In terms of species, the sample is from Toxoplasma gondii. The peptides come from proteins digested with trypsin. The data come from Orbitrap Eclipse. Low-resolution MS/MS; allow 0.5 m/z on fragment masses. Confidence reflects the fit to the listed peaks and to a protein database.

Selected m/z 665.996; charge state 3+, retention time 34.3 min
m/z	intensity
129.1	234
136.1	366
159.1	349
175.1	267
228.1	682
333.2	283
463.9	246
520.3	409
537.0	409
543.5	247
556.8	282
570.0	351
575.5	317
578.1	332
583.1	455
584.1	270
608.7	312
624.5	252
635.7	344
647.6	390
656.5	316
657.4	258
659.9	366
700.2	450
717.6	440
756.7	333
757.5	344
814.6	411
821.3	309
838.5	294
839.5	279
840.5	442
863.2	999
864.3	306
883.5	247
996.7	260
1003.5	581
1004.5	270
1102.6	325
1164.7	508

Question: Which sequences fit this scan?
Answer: GAVQEISM[Oxidation]PALSSTM[Oxidation]KEGK
Confidence: 99%
Other candidates: none

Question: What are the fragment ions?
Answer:
129.1: b2
228.1: b3
333.2: y3
583.1: y11++
608.7: y5
635.7: b13-H2O++
656.5: y12++
700.2: y13++
756.7: y14++
821.3: y15++
883.5: y8
996.7: y9
1164.7: y11